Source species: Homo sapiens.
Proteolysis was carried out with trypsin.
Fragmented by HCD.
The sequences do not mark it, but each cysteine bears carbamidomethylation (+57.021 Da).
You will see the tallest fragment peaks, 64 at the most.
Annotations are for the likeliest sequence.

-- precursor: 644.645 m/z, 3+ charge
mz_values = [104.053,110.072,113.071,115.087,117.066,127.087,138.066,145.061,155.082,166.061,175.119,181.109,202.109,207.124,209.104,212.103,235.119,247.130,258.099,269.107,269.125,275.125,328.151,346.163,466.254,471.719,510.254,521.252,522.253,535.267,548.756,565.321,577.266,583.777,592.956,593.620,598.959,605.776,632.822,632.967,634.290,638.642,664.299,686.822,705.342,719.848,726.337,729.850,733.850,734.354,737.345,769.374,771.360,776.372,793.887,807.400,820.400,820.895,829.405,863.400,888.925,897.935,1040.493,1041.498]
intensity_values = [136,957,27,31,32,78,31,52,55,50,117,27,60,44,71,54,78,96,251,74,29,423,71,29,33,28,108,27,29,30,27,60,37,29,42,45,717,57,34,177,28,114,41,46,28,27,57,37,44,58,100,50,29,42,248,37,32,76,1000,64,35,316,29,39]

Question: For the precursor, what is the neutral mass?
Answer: Neutral mass = 3 × (m/z − 1.00728) = 1930.913 Da.

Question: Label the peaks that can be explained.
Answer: y1 +R 175.119 | y5 726.337 | y6 +H 863.400 | y7 2+ +R 510.254 | y10 2+ +HTD 686.822 | y11 2+ +T 737.345 | y12 2+ +L 793.887 | y13 2+ +A 829.405 | y14 2+ +H 897.935 | y14 3+ 598.959 | b2 +HH 275.125 | b2 2+ 138.066 | b3 +A 346.163 | b9 2+ 535.267 | y13-H2O 2+ 820.400 | y13-NH3 2+ 820.895 | y14-H2O 2+ 888.925 | b3-H2O 328.151 | a2 247.130 | prec-H2O 3+ 638.642 | int(HA-CO) 181.109 | int(HP-CO) 207.124 | int(HA) 209.104 | int(HP) 235.119 | imm. H 110.072

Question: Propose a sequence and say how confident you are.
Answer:
* HHALTHTDRHPFFCR [high]